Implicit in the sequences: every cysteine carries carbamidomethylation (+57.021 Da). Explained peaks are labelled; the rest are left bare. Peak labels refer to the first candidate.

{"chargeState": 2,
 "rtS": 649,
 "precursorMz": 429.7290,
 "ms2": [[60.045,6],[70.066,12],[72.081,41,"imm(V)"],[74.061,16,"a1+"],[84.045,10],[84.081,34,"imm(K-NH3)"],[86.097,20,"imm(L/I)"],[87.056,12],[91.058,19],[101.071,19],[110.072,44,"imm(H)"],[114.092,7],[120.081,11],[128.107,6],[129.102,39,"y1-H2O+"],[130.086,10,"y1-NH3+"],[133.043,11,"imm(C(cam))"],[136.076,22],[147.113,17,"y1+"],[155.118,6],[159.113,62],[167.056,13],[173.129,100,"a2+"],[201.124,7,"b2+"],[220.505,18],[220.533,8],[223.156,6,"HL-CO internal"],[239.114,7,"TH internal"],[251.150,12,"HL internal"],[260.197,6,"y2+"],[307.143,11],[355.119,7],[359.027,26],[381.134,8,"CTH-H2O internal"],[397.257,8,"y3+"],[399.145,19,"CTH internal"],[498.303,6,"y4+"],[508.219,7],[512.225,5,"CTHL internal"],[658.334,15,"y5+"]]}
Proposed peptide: TVCTHLK (near certain, 99%)
Modified residues: only the fixed ones
Elemental formula: C36H63N11O11S
Calculated mass: 857.4429 Da
Precursor error: +0.6 ppm
Bond coverage: 5 of 6
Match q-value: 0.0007
From protein: 60S ribosomal protein L6, putative (PF3D7_1323100, Q8IE85)
Position in protein: 71-77
Organism: Plasmodium falciparum
Neutral mass: 857.443 Da
Residues whose order the peaks leave open: T1-V2

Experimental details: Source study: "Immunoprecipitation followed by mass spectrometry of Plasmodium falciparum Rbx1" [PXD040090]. The biological source of the sample is Plasmodium falciparum 3D7. Experimental condition: genotype: episomal PfRbx1-myc expression; treatment: Myc-Trap immunoprecipitation; extract: anti-Myc immunoprecipitate eluate. The digestion used trypsin. Precursors were fragmented using HCD; instrument: Q Exactive HF.